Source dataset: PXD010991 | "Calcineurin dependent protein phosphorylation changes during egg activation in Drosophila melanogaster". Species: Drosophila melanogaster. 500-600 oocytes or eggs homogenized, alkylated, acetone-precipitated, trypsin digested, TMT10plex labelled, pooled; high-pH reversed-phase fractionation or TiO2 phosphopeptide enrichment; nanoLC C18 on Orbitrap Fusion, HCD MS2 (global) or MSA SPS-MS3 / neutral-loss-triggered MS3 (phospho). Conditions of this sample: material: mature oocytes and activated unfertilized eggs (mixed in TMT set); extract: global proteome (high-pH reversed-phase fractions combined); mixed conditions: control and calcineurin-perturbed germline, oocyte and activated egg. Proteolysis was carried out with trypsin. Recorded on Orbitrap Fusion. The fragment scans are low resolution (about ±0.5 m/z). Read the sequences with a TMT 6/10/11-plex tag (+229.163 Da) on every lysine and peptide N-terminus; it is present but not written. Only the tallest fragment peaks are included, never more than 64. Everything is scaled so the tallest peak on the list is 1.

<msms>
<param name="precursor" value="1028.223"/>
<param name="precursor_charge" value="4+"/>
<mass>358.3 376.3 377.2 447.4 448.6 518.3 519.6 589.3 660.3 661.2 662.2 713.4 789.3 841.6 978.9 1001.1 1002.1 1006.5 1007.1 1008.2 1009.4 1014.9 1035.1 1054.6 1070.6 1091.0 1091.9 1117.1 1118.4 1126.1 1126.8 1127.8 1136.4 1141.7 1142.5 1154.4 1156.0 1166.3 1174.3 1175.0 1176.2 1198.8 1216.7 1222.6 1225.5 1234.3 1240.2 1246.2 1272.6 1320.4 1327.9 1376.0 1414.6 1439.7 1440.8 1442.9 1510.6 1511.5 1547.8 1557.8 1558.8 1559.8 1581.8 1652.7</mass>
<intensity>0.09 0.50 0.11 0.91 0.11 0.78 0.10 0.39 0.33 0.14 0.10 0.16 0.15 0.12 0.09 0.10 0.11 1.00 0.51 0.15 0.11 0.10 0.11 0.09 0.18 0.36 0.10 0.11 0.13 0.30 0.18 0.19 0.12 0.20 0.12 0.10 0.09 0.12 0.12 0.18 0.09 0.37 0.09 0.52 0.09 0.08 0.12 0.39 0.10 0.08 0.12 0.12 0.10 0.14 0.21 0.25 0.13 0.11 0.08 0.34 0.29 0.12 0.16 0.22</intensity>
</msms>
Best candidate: QPEEGAGGDAGEDDPKPAAGGTS[+79.9663]DDDDDLEAAAAK
Match confidence: 0.65
Other candidates: QPEEGAGGDAGEDDPKPAAGGT[+79.9663]SDDDDDLEAAAAK - 0.30
The fragments leave the site open.
From protein: THUMP domain-containing protein 1 homolog (CG15014, Q9VZD8)
Position in protein: 78-112
Fragment matches (top candidate): 1006.5: b16^2+; 447.4: y2; 518.3: y3; 376.3: y1; 589.3: y4; 1198.8: b11; 1091.0: b18^2+ or y29^3+; 1557.8: b14; 660.3: y5; 1126.1: b19^2+; 1558.8: b14 M+1; 1442.9: b13; 1440.8: b26-98^2+; 1141.7: b10; 1070.6: b9; 713.4: b4; 661.2: y5 M+1; 841.6: b6; 1142.5: b10 M+1; 1174.3: b21-18^2+; 448.6: y2 M+1; 1117.1: b19-18^2+; 377.2: y1 M+1; 358.3: b1